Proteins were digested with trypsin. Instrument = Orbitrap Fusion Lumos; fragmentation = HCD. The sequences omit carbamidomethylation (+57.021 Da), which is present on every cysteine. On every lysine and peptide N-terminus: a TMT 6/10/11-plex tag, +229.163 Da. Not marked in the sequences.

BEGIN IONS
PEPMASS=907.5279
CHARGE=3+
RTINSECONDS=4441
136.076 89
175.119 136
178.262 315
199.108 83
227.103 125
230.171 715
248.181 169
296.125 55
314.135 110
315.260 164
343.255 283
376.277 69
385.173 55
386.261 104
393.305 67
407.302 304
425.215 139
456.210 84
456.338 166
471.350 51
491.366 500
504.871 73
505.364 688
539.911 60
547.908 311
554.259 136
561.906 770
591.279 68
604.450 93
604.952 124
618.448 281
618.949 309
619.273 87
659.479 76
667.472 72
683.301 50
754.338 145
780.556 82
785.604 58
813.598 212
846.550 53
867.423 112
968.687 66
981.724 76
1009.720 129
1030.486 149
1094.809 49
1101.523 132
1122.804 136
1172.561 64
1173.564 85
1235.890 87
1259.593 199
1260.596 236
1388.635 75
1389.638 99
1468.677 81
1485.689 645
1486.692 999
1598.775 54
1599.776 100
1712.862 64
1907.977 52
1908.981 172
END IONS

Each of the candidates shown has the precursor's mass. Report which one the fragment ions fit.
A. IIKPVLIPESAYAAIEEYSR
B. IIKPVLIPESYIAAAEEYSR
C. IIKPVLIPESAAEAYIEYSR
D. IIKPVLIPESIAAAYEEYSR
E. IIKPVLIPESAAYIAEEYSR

The answer is E, IIKPVLIPESAAYIAEEYSR. Matched b and y ions per candidate: 22 for A, 21 for B, 21 for C, 20 for D and 24 for E.

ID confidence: high, 99%
Ions assigned: y13 13C (1486.692), b6²⁺ (561.906), cleaved tag (230.171), b5²⁺ (505.364), y13 (1485.689), b7²⁺ 13C (618.949), b3²⁺ (407.302), b1 (343.255), b7²⁺ (618.448), y11 13C (1260.596), b3 (813.598), y11 (1259.593), b2 (456.338), a1 (315.260), y8 (1030.486), y6 (754.338), y3 (425.215), y1 (175.119), y4 (554.259), b6 (1122.804), y9 (1101.523), b5 (1009.720), internal PE (227.103), y7 (867.423), internal PES (314.135), y14 13C (1599.776), y12 13C (1389.638), imm. Y (136.076), internal PESAAY (619.273), b7 (1235.890), y10 13C (1173.564), internal PESAA (456.210), internal PE-CO (199.108), a5 (981.724), y12 (1388.635), internal IKPV (667.472), y10 (1172.561), a3 (785.604), internal PESA (385.173), internal PES-H2O (296.125), y14 (1598.775), y17 (1907.977), internal IK (471.350), y5 (683.301), a6 (1094.809)